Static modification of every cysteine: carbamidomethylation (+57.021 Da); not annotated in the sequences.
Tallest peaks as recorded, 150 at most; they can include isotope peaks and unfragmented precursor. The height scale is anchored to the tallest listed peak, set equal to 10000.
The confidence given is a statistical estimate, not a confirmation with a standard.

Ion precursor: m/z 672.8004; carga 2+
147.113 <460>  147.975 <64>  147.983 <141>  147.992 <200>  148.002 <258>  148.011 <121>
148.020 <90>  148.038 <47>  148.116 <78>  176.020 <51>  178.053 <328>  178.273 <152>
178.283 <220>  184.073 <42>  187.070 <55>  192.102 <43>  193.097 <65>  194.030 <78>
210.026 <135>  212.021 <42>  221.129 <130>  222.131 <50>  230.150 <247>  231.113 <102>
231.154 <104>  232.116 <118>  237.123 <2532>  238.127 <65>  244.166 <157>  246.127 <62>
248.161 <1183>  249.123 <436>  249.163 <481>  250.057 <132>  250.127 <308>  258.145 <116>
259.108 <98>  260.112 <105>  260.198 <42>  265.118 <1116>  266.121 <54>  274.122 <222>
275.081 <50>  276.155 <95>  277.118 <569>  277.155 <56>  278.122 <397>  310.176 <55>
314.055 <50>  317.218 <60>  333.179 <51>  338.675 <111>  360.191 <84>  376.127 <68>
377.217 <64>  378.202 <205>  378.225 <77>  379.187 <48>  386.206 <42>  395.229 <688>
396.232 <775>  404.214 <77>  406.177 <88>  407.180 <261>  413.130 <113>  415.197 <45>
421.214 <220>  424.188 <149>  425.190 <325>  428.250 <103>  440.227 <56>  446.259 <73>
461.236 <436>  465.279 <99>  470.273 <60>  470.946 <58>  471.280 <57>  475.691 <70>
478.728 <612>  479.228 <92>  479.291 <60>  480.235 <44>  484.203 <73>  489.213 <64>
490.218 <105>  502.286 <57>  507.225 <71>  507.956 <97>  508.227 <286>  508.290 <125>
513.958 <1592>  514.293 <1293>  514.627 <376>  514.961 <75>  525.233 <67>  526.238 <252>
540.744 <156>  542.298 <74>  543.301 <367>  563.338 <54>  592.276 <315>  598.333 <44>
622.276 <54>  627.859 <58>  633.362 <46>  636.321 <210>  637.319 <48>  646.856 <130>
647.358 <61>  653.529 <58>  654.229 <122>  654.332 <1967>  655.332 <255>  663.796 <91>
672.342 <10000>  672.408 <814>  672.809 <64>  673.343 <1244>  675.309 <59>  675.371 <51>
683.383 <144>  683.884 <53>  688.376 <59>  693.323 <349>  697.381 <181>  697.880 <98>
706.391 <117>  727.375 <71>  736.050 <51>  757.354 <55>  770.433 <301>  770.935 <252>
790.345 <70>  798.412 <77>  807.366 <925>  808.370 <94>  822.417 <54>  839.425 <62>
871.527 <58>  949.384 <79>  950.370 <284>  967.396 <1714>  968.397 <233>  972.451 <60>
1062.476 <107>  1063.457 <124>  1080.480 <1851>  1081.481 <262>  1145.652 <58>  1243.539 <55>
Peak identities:
y(1): 147.11
a(2): 237.12
a(2) 13C: 238.13
y(2)-H2O: 258.15
b(2): 265.12
b(2) 13C: 266.12
y(2): 276.16
b(3)-H2O: 360.19
internal-CNT: 376.13
b(3): 378.20
y(3)-H2O: 386.21
y(3): 404.21
y(4): 461.24
y(8)-NH3++: 475.69
y(8)++: 484.20
internal-LCNT: 489.21
y(9)++: 540.74
y(5): 592.28
y(10)++: 622.28
precursor-H2O++: 663.80
y(6)-H2O: 675.31
y(6): 693.32
y(7)-NH3: 790.35
y(7): 807.37
y(7) 13C: 808.37
y(8)-H2O: 949.38
y(8)-NH3: 950.37
y(8): 967.40
y(8) 13C: 968.40
y(9)-H2O: 1062.48
y(9)-NH3: 1063.46
y(9): 1080.48
y(9) 13C: 1081.48
y(10): 1243.54
Candidate: TYLCNTMGQEK (very strong, 99%)
Chemical formula: C55H89N15O20S2; Precursor mass error: +0.9 ppm; Explained intensity: 27%; Bonds covered: 10 of 10; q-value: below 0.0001; Observed mass: 1343.586 Da

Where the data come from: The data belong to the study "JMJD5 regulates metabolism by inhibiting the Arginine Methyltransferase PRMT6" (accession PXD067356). The study covers Homo sapiens and Mus musculus. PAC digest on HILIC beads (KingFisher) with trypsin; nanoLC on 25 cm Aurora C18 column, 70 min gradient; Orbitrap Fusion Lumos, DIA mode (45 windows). The sample: genotype: JMJD5 catalytically dead mutant. The proteins had been digested by trypsin. Acquired on Orbitrap Fusion Lumos with HCD.